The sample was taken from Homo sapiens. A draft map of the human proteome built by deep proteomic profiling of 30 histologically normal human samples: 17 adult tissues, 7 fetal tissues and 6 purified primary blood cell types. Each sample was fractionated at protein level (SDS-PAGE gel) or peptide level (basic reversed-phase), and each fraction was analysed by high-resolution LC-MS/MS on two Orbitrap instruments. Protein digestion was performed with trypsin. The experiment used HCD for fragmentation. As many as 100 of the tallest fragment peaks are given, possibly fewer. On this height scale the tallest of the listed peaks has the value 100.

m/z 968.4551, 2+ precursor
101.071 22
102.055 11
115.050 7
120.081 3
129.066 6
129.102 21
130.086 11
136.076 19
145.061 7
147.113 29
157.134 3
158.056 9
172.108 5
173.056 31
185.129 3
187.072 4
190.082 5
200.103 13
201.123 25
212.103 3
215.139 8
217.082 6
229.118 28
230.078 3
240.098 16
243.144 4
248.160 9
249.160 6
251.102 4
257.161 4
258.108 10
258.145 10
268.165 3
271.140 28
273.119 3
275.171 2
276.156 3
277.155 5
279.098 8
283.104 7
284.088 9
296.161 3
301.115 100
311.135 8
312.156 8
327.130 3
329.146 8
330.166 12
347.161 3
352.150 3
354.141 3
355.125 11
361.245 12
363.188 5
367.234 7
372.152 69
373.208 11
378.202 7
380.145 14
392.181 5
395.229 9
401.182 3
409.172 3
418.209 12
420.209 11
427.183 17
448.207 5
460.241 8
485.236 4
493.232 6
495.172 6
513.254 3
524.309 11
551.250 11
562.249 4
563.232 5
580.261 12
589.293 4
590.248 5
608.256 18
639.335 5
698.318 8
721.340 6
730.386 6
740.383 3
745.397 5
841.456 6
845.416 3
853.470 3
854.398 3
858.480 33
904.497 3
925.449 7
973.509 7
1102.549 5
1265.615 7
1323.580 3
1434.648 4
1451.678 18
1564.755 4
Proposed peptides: {"(+43.01)-EQAIGEYEDLRAENQK": "confident"}
Modified residues: carbamylation on the N-terminus | Formula: C80H126N24O32 | Calculated mass: 1934.8970 Da | Share of listed intensity explained: 55% | Cleavages seen: 12 of 15 | Protein's organism: Homo sapiens | Neutral mass: 1934.896 Da
Annotated peaks: Q immonium 101.071, E immonium 102.055, y(1)-H2O+ 129.102, y(1)-NH3+ 130.086, Y immonium 136.076, a(1)+ 145.061, y(1)+ 147.113, AI-CO internal 157.134, QA-CO internal 172.108, b(1)+ 173.056, AI internal 185.129, GE internal 187.072, QA internal 200.103, DL-CO internal 201.123, DL internal 229.118, y(2)-H2O+ 257.161, y(2)-NH3+ 258.145, a(2)+ 273.119, y(2)+ 275.171, b(2)-H2O+ 283.104, b(2)-NH3+ 284.088, b(2)+ 301.115, b(3)-H2O+ 354.141, b(3)-NH3+ 355.125, b(3)+ 372.152, b(4)+ 485.236, y(5)+ 589.293, y(6)+ 745.397, y(7)-NH3+ 841.456, y(7)+ 858.480, y(8)+ 973.509, y(9)+ 1102.549, y(10)+ 1265.615, y(12)-NH3+ 1434.648, y(12)+ 1451.678, y(13)+ 1564.755